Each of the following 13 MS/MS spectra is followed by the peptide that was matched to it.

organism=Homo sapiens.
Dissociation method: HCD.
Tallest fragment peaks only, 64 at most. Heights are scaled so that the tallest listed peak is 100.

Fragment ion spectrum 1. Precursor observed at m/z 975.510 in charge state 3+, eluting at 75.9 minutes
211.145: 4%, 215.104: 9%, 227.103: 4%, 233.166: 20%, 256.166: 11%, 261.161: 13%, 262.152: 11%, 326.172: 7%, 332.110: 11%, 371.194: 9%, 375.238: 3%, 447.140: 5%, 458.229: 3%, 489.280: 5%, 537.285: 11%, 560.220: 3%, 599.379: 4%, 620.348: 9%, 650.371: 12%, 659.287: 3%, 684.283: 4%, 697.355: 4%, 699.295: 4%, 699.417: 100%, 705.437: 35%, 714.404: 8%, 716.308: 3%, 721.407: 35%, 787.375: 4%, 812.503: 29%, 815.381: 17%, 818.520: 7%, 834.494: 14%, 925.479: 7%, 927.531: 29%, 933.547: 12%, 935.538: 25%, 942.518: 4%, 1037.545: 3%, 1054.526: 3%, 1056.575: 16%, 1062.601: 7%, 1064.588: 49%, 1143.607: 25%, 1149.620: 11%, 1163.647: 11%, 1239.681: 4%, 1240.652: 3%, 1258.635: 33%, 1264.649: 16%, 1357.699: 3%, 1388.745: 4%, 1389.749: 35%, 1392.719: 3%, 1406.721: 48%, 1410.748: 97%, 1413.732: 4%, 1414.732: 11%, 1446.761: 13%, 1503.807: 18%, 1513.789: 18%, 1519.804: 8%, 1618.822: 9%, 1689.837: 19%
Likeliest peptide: (ac)-ELIPEYLNFIHGVVDSEDLPLNISR
ID confidence: 99%
Calculated monoisotopic mass: 2923.4967 Da
Precursor neutral mass: 2923.508 Da
Ion assignments: y2 +SR 262.152; y3 +I 375.238; y4 +N 489.280; y6 +PL 699.417; y7 +L 812.503; y8 +D 927.531; y9 +E 1056.575; y10 +S 1143.607; y11 +D 1258.635; y12 +V 1357.699; y14 +GV 1513.789; int(GVV) 256.166; int(DLP) 326.172; int(DSE) 332.110; int(GVVD) 371.194; int(DSED) 447.140

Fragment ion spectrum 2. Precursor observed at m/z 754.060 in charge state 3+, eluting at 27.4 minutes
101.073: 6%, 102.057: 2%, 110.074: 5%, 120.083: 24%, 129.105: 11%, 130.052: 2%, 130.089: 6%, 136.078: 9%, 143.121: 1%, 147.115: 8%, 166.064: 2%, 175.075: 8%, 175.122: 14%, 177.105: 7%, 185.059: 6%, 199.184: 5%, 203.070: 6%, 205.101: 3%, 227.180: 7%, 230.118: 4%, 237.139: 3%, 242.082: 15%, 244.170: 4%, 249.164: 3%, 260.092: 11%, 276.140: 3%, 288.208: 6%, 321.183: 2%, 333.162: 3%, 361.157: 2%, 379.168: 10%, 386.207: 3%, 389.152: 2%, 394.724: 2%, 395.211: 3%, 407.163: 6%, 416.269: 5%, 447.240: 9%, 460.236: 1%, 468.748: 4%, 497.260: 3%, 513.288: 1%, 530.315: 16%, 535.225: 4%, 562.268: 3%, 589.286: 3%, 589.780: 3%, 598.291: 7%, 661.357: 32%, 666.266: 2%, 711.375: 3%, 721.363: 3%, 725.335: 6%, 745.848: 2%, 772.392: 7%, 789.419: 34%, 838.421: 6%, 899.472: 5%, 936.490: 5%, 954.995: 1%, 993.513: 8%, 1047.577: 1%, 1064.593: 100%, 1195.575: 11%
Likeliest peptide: (carb)-YYAVAVVKKDSGFQMNQLR
ID confidence: 98%
Calculated monoisotopic mass: 2259.1470 Da
Precursor neutral mass: 2259.158 Da
Ion assignments: y1 +R 175.122; y2 +L 288.208; y3 +Q 416.269; y4 +N 530.315; y5 +M 661.357; y6 +Q 789.419; y6(2+) 395.211; y7 +F 936.490; y7(2+) 468.748; y8 +G 993.513; y8(2+) 497.260; y10 +DS 1195.575; y10(2+) 598.291; y4-NH3 513.288; y6-NH3 772.392; y7-NH3(2+) 460.236; y10-H2O(2+) 589.286; y10-NH3(2+) 589.780; int(DSG-H2O) 242.082; int(DSG) 260.092; int(GFQ) 333.162; int(DSGF) 407.163; imm. Q 101.073; imm. F 120.083; imm. Y 136.078

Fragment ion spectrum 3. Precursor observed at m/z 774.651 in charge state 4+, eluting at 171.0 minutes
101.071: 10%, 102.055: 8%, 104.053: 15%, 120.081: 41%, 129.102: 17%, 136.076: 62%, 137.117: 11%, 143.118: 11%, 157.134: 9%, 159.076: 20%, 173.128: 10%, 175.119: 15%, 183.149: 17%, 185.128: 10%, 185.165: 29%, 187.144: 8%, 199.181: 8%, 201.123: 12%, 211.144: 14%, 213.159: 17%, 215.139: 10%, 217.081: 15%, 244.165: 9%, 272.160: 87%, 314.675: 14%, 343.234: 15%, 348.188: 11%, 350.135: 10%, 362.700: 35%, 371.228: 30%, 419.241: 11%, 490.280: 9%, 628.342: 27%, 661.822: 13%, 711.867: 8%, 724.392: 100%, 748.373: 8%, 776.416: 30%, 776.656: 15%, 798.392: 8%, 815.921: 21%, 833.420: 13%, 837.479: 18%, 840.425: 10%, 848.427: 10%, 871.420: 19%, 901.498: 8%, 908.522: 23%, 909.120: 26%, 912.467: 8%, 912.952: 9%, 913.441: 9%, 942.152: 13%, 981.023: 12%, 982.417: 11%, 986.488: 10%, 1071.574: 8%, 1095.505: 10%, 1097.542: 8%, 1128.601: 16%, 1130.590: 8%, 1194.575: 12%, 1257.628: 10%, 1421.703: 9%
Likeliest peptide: TGIVLDSGDGVTHNVPIYEGYALPHAIMR
ID confidence: 99%
Calculated monoisotopic mass: 3094.5546 Da
Precursor neutral mass: 3094.575 Da
Ion assignments: y1 +R 175.119; y3 +IM 419.241; y4 +A 490.280; y6 +PH 724.392; y6(2+) 362.700; y7 +L 837.479; y8 +A 908.522; y9 +Y 1071.574; y10 +G 1128.601; y11 +E 1257.628; y14(2+) +PIY 815.921; y24(3+) 871.420; y25(3+) +L 909.120; y26(3+) +V 942.152; b2 +TG 159.076; b3 +I 272.160; b4 +V 371.228; b12-H2O 1097.542; a3 244.165; a4 343.234; int(AL-CO) 157.134; int(VT-CO) 173.128; int(PI-CO) 183.149; int(AL) 185.128; int(IV-CO) 185.165; int(VT) 201.123; int(PI) 211.144; int(IV) 213.159; int(YEG) 350.135; imm. E 102.055; imm. M 104.053; imm. Y 136.076

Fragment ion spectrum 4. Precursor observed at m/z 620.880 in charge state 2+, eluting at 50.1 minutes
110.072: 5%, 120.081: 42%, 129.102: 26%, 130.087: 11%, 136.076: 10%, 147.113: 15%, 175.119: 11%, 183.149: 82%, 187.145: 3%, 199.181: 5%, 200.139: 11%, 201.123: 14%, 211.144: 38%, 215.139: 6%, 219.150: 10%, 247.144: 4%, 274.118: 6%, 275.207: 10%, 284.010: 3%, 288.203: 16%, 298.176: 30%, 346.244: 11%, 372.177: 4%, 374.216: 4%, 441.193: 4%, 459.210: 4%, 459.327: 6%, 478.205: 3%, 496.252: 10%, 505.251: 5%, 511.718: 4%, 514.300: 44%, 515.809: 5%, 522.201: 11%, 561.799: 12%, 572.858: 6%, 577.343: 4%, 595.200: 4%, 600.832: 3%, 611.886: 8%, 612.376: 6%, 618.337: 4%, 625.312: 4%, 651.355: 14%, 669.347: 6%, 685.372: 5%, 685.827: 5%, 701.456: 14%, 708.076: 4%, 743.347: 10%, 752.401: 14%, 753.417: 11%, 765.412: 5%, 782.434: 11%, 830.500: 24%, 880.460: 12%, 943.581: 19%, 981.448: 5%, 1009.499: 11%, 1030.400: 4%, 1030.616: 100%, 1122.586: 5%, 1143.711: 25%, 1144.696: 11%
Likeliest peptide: PLSLEELLAKK
ID confidence: 99%
Calculated monoisotopic mass: 1239.7438 Da
Precursor neutral mass: 1239.745 Da
Ion assignments: y1 +K 147.113; y2 +K 275.207; y3 +A 346.244; y4 +L 459.327; y6 +EL 701.456; y7 +E 830.500; y8 +L 943.581; y9 +S 1030.616; y9(2+) 515.809; y10 +L 1143.711; b2 +PL 211.144; b3 +S 298.176; b6 +LEE 669.347; b7 +L 782.434; y1-H2O 129.102; y1-NH3 130.087; a2 183.149; int(AK) 200.139; int(LS) 201.123; int(LEE) 372.177; int(SLEE) 459.210

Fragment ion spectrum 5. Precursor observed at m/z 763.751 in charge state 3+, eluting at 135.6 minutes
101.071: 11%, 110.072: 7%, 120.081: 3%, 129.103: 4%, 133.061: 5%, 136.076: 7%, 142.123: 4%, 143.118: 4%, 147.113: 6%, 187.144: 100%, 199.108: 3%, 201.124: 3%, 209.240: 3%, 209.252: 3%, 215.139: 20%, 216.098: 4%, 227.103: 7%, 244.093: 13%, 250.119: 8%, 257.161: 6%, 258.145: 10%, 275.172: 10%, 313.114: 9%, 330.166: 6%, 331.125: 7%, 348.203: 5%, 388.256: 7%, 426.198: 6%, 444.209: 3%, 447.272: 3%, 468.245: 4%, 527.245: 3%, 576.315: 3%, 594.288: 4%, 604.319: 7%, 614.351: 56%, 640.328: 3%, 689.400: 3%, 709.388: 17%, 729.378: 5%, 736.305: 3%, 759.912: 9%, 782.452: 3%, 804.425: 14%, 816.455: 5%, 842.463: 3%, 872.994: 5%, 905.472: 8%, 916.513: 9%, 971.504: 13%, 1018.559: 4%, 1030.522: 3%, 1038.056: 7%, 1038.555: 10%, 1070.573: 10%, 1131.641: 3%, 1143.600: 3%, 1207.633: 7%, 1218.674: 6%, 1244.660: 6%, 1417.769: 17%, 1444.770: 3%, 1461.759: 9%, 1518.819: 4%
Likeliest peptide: TIN(deam)QSLLTPLHVEIDPEIQK
ID confidence: 95%
Calculated monoisotopic mass: 2288.2264 Da
Precursor neutral mass: 2288.231 Da
Ion assignments: y1 +K 147.113; y2 +Q 275.172; y3 +I 388.256; y5 +PE 614.351; y6 +D 729.378; y7 +I 842.463; y8 +E 971.504; y9 +V 1070.573; y10 +H 1207.633; y10(2+) 604.319; y12 +PL 1417.769; y12(2+) 709.388; y13 +T 1518.819; y13(2+) 759.912; y14(2+) +L 816.455; y15(2+) +L 872.994; y16(2+) +S 916.513; y18(2+) +N(deam)Q 1038.056; b2 +TI 215.139; b3 +N(deam) 330.166; y1-H2O 129.103; y2-H2O 257.161; y2-NH3 258.145; b5-H2O 527.245; b6-H2O 640.328; a2 187.144; int(TP) 199.108; int(SL) 201.124; int(QS) 216.098; int(PE) 227.103; int(N(deam)Q) 244.093; int(N(deam)QS-H2O) 313.114; int(N(deam)QS) 331.125; int(PLH) 348.203; int(IN(deam)QS) 444.209; int(PLHV) 447.272; int(PEIQ) 468.245; int(PLHVE) 576.315; int(PLHVEI) 689.400; imm. Q 101.071; imm. H 110.072; y18(2+) M+1 1038.555

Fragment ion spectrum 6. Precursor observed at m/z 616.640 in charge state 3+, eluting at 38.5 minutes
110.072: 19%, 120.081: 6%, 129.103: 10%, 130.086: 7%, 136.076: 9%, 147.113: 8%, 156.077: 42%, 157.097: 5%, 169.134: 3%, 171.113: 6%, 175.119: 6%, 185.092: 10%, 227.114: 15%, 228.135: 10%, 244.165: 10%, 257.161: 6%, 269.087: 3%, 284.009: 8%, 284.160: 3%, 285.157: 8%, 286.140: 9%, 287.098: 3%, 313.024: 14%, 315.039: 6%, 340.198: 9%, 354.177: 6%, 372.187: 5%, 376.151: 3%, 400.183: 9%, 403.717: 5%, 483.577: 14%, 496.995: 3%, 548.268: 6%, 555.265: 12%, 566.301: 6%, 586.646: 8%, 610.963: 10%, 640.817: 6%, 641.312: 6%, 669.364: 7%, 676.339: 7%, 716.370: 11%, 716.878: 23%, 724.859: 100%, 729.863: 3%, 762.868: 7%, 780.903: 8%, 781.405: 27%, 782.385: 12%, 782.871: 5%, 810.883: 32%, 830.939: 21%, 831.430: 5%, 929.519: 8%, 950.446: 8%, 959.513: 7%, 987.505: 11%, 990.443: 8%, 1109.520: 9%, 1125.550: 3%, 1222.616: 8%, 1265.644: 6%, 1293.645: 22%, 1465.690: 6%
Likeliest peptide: GGLGN(deam)PATDRGEGPVELAH
ID confidence: 85%
Alternatives: GGLGNPATDRGEGPVELAH as its M+1 isotope, probability 5%
The 1 Da shift has two readings: isotope or deamidation.
Calculated monoisotopic mass: 1846.8810 Da
Precursor neutral mass: 1846.898 Da
Ion assignments (first sequence): y1 +H 156.077; y2 +A 227.114; y3 +L 340.198; y12(2+) 640.817; y13(2+) +A 676.339; y14(2+) +P 724.859; y16(2+) +GN(deam) 810.883; b3 +GGL 228.135; b4 +G 285.157; b5 +N(deam) 400.183; a4 257.161; a5 372.187; p-NH3(3+) 610.963; int(LGN(deam)) 286.140; imm. H 110.072

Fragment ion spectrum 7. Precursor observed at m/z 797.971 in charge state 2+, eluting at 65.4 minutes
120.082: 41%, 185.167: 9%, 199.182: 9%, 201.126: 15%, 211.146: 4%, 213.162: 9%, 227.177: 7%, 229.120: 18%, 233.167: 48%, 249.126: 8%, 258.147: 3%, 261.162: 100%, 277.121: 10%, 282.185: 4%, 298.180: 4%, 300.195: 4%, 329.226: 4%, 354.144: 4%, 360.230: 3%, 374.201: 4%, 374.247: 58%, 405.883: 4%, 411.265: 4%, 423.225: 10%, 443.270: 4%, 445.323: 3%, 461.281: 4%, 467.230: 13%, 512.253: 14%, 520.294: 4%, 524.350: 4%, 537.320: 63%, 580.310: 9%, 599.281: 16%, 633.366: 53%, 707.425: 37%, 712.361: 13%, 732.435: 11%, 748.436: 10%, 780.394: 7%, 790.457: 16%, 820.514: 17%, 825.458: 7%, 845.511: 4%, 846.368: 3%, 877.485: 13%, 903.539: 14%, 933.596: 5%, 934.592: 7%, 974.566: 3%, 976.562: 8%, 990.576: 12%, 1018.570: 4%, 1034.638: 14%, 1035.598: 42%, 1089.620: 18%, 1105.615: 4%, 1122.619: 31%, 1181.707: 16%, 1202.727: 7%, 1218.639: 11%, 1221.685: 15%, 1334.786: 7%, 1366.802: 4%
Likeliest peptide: LFLVSPLIISHEIN
ID confidence: 99%
Calculated monoisotopic mass: 1593.9130 Da
Precursor neutral mass: 1593.927 Da
Ion assignments: y4 512.253; y5 +S 599.281; y6 +I 712.361; y7 +I 825.458; y9 +PL 1035.598; y10 +S 1122.619; y11 +V 1221.685; y12 +L 1334.786; b2 +LF 261.162; b3 +L 374.247; y2-NH3 229.120; y9-NH3 1018.570; y10-NH3 1105.615; y13-H2O(2+) 732.435; b11-H2O 1202.727; a2 233.167; int(LV-CO) 185.167; int(LI-CO) 199.182; int(IS) 201.126; int(PL) 211.146; int(LV) 213.162; int(LI) 227.177; int(LVS-H2O) 282.185; int(SPL) 298.180; int(LVS) 300.195; int(SHE) 354.144; int(FLV) 360.230; int(SPLI) 411.265; int(ISHE) 467.230; int(PLIIS) 524.350; imm. F 120.082

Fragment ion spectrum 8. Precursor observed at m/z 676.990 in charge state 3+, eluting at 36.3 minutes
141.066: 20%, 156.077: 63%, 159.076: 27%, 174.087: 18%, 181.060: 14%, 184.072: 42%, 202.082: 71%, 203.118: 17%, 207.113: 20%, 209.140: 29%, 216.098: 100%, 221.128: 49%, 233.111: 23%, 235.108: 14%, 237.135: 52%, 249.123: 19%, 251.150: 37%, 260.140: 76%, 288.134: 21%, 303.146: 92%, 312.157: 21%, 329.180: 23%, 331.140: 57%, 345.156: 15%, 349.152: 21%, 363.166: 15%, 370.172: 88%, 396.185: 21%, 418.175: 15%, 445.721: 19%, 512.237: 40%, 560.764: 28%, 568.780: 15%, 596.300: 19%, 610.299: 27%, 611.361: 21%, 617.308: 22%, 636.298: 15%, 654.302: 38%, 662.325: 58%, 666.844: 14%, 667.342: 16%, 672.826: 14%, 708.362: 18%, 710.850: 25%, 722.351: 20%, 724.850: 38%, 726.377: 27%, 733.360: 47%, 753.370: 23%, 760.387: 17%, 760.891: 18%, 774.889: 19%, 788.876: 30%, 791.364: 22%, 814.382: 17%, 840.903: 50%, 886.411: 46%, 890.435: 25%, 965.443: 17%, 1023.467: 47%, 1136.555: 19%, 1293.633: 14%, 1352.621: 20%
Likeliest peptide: (carb)-GTFSQLSELHC(cam)DKLHVD
ID confidence: 90%
Calculated monoisotopic mass: 2027.9371 Da
Precursor neutral mass: 2027.948 Da
Ion assignments: y2 +VD 233.111; y3 +H 370.172; y6 +DKL 726.377; y7 +C(cam) 886.411; y8 +H 1023.467; y8(2+) 512.237; y9 +L 1136.555; y9(2+) 568.780; y11 +SE 1352.621; y12(2+) +L 733.360; y14(2+) +SQ 840.903; b2 +(carb)-GT 202.082; b3 +F 349.152; y6-H2O 708.362; y12-NH3(2+) 724.850; y13-NH3(2+) 788.876; b2-H2O 184.072; b3-H2O 331.140; b4-H2O 418.175; a2 174.087; int(SQL) 329.180; int(FSQ-H2O) 345.156; int(FSQ) 363.166

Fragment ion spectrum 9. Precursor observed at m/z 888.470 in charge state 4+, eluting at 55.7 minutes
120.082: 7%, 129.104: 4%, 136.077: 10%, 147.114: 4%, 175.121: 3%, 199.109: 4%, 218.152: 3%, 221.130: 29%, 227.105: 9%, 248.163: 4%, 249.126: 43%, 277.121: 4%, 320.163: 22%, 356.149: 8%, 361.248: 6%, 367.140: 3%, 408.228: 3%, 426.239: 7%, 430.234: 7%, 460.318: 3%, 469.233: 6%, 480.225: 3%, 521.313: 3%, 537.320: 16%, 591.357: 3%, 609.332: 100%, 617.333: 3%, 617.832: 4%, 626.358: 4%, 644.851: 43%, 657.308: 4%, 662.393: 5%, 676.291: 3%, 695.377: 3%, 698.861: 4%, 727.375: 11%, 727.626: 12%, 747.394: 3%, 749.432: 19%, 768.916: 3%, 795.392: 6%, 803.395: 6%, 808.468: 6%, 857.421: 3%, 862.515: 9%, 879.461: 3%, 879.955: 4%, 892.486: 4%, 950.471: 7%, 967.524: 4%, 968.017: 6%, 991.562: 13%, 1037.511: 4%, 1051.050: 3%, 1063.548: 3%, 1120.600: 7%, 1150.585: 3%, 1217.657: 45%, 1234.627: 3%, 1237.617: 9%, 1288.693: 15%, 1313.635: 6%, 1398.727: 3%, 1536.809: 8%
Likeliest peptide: (carb)-EKKTKPYIQVDIGGGQTKTFAPEEISAMVLTK
ID confidence: 90%
Calculated monoisotopic mass: 3549.8753 Da
Precursor neutral mass: 3549.851 Da
Ion assignments: y1 +K 147.114; y2 +T 248.163; y3 +L 361.248; y4 +V 460.318; y5 +M 591.357; y6 +A 662.393; y7 +S 749.432; y8 +I 862.515; y9 +E 991.562; y10 +E 1120.600; y11 +P 1217.657; y11(2+) 609.332; y12 +A 1288.693; y12(2+) 644.851; y14 +TF 1536.809; y14(2+) 768.916; y1-H2O 129.104; int(PE-CO) 199.109; int(TF-CO) 221.130; int(PE) 227.105; int(TF) 249.126; int(TFA) 320.163; int(PEE) 356.149; int(PEEI) 469.233; imm. F 120.082; imm. Y 136.077

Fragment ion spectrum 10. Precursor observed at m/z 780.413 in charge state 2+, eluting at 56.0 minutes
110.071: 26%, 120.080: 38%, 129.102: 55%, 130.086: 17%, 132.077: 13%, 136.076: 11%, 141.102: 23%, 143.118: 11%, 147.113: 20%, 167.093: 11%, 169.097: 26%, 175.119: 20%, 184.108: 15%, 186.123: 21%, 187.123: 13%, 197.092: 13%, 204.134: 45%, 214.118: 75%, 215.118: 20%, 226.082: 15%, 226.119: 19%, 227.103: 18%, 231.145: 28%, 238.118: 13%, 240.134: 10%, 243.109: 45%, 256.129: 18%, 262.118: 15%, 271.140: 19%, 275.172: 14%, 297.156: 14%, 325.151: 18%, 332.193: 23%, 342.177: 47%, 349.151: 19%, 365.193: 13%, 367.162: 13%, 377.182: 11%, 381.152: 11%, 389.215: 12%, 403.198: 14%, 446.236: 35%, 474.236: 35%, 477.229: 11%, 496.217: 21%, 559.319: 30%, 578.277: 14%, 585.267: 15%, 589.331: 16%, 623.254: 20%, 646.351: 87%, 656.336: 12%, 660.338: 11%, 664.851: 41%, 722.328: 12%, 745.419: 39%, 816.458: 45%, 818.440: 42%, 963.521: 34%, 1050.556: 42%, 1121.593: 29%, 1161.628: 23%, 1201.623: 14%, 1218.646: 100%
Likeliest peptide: VNQPASFAVSLNGAKG
ID confidence: 99%
Calculated monoisotopic mass: 1558.8104 Da
Precursor neutral mass: 1558.811 Da
Ion assignments: y2 +KG 204.134; y3 +A 275.172; y4 +G 332.193; y5 +N 446.236; y6 +L 559.319; y7 +S 646.351; y8 +V 745.419; y9 +A 816.458; y10 +F 963.521; y11 +S 1050.556; y12 +A 1121.593; y13 +P 1218.646; b2 +VN 214.118; b3 +Q 342.177; y13-NH3 1201.623; y14-H2O(2+) 664.851; b2-NH3 197.092; b3-NH3 325.151; a2 186.123; int(PA-CO) 141.102; int(PA) 169.097; int(QP) 226.119; int(PAS-H2O) 238.118; int(NQ) 243.109; int(PAS) 256.129; int(QPA) 297.156; int(ASFA) 377.182; int(PASF) 403.198; int(PASFA) 474.236; imm. F 120.080

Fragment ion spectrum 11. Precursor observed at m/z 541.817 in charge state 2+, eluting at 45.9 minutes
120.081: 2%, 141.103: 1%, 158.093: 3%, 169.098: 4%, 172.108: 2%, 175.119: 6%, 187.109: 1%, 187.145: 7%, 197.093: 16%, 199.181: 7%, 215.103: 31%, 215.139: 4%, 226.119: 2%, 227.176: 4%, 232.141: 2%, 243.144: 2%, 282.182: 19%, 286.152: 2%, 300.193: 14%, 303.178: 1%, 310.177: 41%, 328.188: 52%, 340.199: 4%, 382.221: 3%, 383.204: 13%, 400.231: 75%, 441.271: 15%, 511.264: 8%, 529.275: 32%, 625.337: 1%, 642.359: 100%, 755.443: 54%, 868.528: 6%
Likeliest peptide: (ac)-ATLILEPAGR
ID confidence: 99%
Calculated monoisotopic mass: 1081.6132 Da
Precursor neutral mass: 1081.619 Da
Ion assignments: y1 +R 175.119; y2 +G 232.141; y3 +A 303.178; y4 +P 400.231; y5 +E 529.275; y6 +L 642.359; y7 +I 755.443; y8 +L 868.528; b2 +(ac)-AT 215.103; b3 +L 328.188; b4 +I 441.271; y1-NH3 158.093; y3-NH3 286.152; y4-H2O 382.221; y4-NH3 383.204; y5-H2O 511.264; y6-NH3 625.337; b2-H2O 197.093; b3-H2O 310.177; a2 187.109; a3 300.193; int(PA-CO) 141.103; int(PA) 169.098; int(TL-CO) 187.145; int(LI-CO) 199.181; int(TL) 215.139; int(PAG) 226.119; int(LI) 227.176

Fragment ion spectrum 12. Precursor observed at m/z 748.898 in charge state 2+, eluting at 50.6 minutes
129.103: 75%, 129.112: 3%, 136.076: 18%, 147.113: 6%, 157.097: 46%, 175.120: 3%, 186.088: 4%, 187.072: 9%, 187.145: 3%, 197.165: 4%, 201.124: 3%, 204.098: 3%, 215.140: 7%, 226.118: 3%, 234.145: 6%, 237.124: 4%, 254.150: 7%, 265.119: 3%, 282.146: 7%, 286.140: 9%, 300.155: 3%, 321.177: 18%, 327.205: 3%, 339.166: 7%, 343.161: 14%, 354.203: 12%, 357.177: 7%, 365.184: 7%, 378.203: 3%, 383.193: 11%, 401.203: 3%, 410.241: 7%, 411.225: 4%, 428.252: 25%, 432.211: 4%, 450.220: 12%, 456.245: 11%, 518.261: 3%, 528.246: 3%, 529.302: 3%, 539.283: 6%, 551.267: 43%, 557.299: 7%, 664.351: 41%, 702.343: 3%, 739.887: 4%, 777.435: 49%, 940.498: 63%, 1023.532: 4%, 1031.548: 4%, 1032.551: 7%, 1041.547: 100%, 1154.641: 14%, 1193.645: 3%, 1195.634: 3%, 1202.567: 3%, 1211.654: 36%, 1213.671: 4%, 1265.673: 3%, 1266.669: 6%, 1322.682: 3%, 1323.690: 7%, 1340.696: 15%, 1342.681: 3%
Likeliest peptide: GVEGLTYLLTESSK
ID confidence: 99%
Calculated monoisotopic mass: 1495.7770 Da
Precursor neutral mass: 1495.781 Da
Ion assignments: y1 +K 147.113; y2 +S 234.145; y3 +S 321.177; y4 +E 450.220; y5 +T 551.267; y6 +L 664.351; y7 +L 777.435; y8 +Y 940.498; y9 +T 1041.547; y10 +L 1154.641; y11 +G 1211.654; y12 +E 1340.696; b2 +GV 157.097; b3 +E 286.140; b4 +G 343.161; b5 +L 456.245; y4-H2O 432.211; y9-H2O 1023.532; y11-H2O 1193.645; y12-H2O 1322.682; b6-H2O 539.283; b7-H2O 702.343; a2 129.103; a5 428.252; p-H2O(2+) 739.887; int(EG) 187.072; int(LT-CO) 187.145; int(LT) 215.140; int(TY-CO) 237.124; int(TY) 265.119; int(EGL-H2O) 282.146; int(EGL) 300.155; int(LTY) 378.203; int(EGLT) 401.203; imm. Y 136.076

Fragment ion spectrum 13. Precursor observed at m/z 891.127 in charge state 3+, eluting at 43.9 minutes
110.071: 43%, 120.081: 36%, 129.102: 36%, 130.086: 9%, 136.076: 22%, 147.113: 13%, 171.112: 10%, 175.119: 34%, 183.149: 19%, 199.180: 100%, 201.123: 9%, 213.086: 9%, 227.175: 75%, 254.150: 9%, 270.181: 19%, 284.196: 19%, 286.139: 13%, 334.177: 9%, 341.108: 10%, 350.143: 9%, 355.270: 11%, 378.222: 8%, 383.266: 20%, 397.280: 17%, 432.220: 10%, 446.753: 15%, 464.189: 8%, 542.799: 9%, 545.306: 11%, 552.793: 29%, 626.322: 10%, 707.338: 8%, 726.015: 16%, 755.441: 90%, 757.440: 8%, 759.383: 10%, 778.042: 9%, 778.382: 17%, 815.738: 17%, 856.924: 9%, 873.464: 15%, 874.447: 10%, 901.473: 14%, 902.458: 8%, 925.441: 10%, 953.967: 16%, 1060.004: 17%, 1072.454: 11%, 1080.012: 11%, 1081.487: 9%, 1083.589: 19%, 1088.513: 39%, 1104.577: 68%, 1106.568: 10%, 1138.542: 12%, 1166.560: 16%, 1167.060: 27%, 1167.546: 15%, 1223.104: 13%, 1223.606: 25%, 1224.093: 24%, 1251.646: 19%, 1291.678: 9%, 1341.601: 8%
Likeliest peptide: LILGVGPDGHTC(cam)SLFPDHPLLQER
ID confidence: 99%
Calculated monoisotopic mass: 2670.3588 Da
Precursor neutral mass: 2670.359 Da
Ion assignments: y1 +R 175.119; y3 +QE 432.220; y4 +L 545.306; y6 +PL 755.441; y6(2+) 378.222; y7(2+) +H 446.753; y9 +PD 1104.577; y9(2+) 552.793; y10 +F 1251.646; y10(2+) 626.322; y14(2+) 856.924; y16(2+) +GH 953.967; y18(2+) +PD 1060.004; y19(2+) +G 1088.513; y21(2+) +GV 1166.560; y21(3+) 778.042; y22(2+) +L 1223.104; y22(3+) 815.738; b2 +LI 227.175; b4 +LG 397.280; a2 199.180; int(LG) 171.112; int(SL) 201.123; int(PD) 213.086; int(VGP) 254.150; int(LGV) 270.181; int(ILG) 284.196; int(PDH) 350.143; int(ILGV) 383.266; imm. H 110.071; imm. F 120.081; y21(3+) M+1 778.382; y21(2+) M+1 1167.060; y22(2+) M+1 1223.606